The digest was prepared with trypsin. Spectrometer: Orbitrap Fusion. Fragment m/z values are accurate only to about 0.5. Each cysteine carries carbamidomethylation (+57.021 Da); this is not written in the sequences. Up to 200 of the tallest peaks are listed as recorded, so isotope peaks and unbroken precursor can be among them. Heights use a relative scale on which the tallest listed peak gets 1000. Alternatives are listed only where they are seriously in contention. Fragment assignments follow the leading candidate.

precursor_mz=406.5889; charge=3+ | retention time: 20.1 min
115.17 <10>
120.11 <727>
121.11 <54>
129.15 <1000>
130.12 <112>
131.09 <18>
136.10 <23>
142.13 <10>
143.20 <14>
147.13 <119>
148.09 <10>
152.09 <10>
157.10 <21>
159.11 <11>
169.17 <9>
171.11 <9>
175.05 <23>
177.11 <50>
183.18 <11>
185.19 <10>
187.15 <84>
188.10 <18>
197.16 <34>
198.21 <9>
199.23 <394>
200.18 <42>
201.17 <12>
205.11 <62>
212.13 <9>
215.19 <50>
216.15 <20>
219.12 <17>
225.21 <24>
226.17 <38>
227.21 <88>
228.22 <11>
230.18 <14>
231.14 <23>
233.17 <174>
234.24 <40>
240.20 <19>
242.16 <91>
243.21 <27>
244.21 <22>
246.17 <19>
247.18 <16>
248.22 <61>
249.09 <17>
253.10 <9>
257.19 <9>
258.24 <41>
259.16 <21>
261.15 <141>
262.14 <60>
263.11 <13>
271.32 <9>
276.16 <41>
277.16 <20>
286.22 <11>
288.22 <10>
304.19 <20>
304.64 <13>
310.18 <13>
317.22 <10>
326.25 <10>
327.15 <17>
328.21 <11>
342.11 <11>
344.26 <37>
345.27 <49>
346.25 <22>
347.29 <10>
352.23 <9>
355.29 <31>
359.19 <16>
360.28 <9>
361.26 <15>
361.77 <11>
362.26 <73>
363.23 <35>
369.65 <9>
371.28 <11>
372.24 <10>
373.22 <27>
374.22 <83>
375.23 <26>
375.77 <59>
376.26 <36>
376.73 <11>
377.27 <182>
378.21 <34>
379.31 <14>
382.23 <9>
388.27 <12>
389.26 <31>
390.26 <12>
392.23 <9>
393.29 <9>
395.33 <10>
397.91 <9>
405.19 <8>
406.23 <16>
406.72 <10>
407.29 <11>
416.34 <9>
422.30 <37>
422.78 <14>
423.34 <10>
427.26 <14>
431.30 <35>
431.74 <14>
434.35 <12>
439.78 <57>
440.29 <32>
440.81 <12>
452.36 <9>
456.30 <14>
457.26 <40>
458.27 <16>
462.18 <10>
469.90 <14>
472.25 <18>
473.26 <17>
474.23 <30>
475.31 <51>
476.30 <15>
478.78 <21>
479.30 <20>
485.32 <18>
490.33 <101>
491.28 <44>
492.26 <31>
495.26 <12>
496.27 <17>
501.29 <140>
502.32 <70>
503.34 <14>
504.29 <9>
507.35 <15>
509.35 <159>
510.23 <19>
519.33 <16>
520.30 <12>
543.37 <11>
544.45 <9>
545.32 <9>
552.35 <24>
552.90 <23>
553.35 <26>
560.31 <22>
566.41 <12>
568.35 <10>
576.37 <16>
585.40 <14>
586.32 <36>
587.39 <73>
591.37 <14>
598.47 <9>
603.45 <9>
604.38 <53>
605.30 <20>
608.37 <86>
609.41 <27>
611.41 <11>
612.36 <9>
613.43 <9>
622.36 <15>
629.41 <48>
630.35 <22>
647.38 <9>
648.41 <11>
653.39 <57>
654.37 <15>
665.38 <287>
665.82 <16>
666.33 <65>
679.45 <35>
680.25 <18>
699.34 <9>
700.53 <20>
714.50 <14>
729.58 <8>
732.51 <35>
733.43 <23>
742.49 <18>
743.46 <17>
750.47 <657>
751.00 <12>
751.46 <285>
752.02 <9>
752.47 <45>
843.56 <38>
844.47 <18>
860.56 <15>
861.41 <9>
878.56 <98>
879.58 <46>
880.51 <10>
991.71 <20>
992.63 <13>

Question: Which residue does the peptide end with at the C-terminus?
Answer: Lysine (K).

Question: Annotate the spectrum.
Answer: y1 +K 147.13, y2 +E 276.16, y3 +T 377.27, y4 +I 490.33, y5 +Y 653.39, y6 +P 750.47, y6^2+ 375.77, y7 +K 878.56, y7^2+ 439.78, y9^2+ +IL 552.90, b2 +II 227.21, y1-18 129.15, y2-18 258.24, a2 199.23, immonium Y 136.10, y3 isotope 378.21, y4 isotope 491.28, y5 isotope 654.37, y7 isotope 879.58

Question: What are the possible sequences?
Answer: IILKPYITEK
Posterior probability: 0.99
Runners-up: none found

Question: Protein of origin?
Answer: Large ribosomal subunit protein uL23 (rpl23, A9A5J2), residues 9 to 18.

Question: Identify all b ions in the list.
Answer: b2.